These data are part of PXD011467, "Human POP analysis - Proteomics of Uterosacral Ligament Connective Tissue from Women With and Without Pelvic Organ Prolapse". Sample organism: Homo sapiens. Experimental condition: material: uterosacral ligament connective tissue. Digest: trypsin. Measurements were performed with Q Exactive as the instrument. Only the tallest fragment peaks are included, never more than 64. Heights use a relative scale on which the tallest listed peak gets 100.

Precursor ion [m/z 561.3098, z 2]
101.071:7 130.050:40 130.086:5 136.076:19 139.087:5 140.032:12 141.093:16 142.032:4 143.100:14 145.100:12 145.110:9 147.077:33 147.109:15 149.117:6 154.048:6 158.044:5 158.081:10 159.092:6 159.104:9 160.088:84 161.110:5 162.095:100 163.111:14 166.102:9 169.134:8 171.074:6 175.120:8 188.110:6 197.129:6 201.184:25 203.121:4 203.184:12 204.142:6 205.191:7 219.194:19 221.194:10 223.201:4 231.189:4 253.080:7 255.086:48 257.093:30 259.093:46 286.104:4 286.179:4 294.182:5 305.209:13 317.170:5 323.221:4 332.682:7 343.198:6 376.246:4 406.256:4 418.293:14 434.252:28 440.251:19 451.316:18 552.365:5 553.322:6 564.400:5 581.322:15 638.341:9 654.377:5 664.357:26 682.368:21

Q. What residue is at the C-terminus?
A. The residue is glutamine (Q).

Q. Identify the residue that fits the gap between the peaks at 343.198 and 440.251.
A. That is a gap of 97.053, so it matches proline (P) (residue mass 97.053).

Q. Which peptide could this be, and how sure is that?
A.
1) (itraq8)-EFTPPVQ [good]

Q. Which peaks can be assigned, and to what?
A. imm Q at 101.071, y1-NH3 at 130.050, y1 at 147.077, int(PPV) at 294.182, y3 at 343.198, a1 at 406.256, b1 at 434.252, y4 at 440.251, a2 at 553.322, b2 at 581.322, a3 at 654.377, b3-H2O at 664.357, b3 at 682.368

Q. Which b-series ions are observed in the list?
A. b1, b2 and b3.

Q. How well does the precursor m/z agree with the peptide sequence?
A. The calculated m/z is 561.3108, so the error is -1.9 ppm.

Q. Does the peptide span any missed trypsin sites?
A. None present.

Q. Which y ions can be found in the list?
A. y1, y3 and y4.